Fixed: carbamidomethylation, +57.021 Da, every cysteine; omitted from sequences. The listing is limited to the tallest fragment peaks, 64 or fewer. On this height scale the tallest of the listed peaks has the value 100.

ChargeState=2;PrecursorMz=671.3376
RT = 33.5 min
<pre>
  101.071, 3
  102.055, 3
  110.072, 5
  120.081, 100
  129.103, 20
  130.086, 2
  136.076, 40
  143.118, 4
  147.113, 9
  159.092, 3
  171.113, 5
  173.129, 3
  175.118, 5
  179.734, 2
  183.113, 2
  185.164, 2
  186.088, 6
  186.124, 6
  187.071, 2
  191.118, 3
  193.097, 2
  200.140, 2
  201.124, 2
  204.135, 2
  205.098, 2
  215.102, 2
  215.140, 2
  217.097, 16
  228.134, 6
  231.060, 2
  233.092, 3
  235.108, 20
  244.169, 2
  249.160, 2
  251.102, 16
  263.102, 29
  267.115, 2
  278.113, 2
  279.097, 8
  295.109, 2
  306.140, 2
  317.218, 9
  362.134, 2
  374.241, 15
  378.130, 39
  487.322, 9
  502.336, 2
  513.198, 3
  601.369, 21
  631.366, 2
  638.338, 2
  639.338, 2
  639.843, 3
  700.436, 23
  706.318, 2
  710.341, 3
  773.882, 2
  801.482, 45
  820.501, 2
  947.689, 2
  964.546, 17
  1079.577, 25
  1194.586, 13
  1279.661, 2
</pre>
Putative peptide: FDDYTVNLGGLK, 0.98
PTMs: none
Elemental formula: C61H92N14O20
Theoretical neutral mass: 1340.6612 Da
Cleavages seen: 9 of 11
From protein: Glutamine--fructose-6-phosphate aminotransferase [isomerizing] 1 (GFPT1, Q06210)
Residues: 364-375
Observed mass: 1340.661 Da
Order not fixed by the main ion series: F1-D2, G10-L11
Fragment matches: 120.081 F immonium, 129.103 y1-H2O, 130.086 y1-NH3, 136.076 Y immonium, 143.118 internal LG-CO, 147.113 y1, 171.113 internal LG, 173.129 internal TV-CO, 183.113 internal TV-H2O, 200.140 internal NL-CO, 201.124 internal TV, 228.134 internal NL, 231.060 internal DD, 235.108 a2, 251.102 internal DY-CO, 263.102 b2, 279.097 internal DY, 317.218 y3, 374.241 y4, 378.130 b3, 487.322 y5, 601.369 y6, 700.436 y7, 801.482 y8, 964.546 y9, 1079.577 y10

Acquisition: The sample was taken from Homo sapiens. Conditions of this sample: run type: fraction series; strain: Hep3B; material: cells; health: hepatocellular carcinoma; method: Q Exactive, data-dependent LC-MS/MS; fraction: fraction 6. Dissociation method: HCD.